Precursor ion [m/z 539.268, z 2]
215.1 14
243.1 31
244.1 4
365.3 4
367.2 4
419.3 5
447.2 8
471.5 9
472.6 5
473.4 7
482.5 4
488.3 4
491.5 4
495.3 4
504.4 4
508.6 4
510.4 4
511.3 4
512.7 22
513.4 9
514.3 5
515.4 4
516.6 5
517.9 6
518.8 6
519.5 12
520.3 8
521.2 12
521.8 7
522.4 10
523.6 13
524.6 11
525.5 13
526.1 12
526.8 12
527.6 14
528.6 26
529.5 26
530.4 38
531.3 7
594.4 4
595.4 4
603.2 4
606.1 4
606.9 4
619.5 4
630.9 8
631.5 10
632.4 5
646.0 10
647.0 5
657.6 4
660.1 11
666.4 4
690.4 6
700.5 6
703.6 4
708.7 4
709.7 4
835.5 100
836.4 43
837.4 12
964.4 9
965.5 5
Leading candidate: IEGFTYYGK
How sure: very strong, 99%
Mods: none
Elemental formula: C52H72N10O15
Share of listed intensity explained: 35%
Backbone bonds with an ion: 4 of 8
Stretches of unproven order: G3-F4, T5-Y6, Y7-K9
Labelled peaks: 215.1 (a2), 243.1 (b2), 367.2 (y3), 419.3 (a4), 447.2 (b4), 513.4 (y4-NH3), 631.5 (y5), 835.5 (y7), 836.4 (y7 isotope), 964.4 (y8), 965.5 (y8 isotope)

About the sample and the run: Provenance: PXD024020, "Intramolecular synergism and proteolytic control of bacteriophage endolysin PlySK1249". Organisms in this study: Streptococcus agalactiae FSL S3-026 and Streptococcus dysgalactiae subsp. equisimilis SK1249. Digested with trypsin. Fragments were measured at unit resolution, so match them within 0.5 m/z.